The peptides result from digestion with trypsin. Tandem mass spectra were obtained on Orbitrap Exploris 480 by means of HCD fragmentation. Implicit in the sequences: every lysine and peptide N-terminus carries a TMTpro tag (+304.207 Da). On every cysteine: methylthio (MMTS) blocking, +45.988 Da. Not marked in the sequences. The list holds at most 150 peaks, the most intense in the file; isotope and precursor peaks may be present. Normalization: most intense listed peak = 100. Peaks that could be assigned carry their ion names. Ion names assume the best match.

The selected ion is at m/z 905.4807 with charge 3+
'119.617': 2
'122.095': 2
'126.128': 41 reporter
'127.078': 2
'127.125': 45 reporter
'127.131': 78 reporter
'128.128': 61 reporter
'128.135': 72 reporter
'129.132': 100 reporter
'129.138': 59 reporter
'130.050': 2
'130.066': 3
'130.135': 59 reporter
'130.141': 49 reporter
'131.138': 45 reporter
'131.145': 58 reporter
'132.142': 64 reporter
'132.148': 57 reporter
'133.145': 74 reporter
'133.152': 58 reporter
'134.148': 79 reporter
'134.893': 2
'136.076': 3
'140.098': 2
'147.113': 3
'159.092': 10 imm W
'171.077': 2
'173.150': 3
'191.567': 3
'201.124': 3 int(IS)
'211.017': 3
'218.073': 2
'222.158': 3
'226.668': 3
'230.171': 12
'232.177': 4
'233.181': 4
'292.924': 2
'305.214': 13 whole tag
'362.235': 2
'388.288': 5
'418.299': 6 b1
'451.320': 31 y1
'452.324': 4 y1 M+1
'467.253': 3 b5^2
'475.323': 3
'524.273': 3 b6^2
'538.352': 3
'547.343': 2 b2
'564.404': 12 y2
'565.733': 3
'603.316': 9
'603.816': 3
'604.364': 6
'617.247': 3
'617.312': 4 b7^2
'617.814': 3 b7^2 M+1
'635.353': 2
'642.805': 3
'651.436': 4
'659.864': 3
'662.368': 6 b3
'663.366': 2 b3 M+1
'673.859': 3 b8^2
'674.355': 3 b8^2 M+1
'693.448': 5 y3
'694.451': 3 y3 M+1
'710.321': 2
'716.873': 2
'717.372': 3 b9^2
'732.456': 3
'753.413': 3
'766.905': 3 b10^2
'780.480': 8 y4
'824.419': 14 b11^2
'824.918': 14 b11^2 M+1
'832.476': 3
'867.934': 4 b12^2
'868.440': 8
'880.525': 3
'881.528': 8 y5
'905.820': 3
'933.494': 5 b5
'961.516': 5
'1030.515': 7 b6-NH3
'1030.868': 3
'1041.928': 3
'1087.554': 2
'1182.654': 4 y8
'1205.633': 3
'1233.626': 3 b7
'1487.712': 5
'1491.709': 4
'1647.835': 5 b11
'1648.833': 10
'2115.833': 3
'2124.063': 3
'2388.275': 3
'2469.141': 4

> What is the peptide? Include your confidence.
{"LEDRDNWISVDSVTSEIK": "99%"}

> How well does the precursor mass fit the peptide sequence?
The calculated m/z is 905.4879, so the error is -8.0 ppm.